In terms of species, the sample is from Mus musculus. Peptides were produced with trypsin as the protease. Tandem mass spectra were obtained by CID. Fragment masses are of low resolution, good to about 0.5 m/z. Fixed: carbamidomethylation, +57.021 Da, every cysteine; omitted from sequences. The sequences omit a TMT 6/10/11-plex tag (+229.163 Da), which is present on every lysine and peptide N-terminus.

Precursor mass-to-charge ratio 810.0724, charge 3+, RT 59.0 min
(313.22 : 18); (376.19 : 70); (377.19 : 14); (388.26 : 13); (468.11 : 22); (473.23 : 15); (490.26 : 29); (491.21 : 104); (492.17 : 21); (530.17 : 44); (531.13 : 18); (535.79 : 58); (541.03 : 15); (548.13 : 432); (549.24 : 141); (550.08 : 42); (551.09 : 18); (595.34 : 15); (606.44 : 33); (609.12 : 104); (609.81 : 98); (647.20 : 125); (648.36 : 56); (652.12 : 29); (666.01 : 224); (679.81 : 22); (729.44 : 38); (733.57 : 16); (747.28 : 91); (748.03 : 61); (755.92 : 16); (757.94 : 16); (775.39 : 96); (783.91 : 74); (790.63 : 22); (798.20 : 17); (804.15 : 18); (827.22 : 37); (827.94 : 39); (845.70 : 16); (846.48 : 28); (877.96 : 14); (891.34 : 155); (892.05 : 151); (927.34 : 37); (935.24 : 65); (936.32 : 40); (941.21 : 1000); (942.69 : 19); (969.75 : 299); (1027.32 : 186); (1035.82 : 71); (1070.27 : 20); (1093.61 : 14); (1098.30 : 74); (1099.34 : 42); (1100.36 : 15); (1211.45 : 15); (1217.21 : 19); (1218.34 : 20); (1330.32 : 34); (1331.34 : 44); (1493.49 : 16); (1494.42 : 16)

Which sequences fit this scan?
HVTEDCVFIYCQVGDK
Assignment confidence: high

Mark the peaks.
376.19  y1
377.19  y1 M+1
468.11  y6++
491.21  y2
492.17  y2 M+1
530.17  y3-H2O
531.13  y3-H2O M+1
535.79  b7++
548.13  y3
549.24  y3 M+1
606.44  y8++
609.12  b8++
647.20  y4
648.36  y4 M+1
666.01  b9++
679.81  y9++
729.44  y10++
747.28  b10++
775.39  y5
827.22  b11++
891.34  b12++
935.24  y6
936.32  y6 M+1
941.21  b13++
969.75  b14++
1027.32  b15++
1070.27  b7
1098.30  y7
1099.34  y7 M+1
1211.45  y8
1330.32  b9

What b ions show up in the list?
b7, b8, b9, b10, b11, b12, b13, b14 and b15.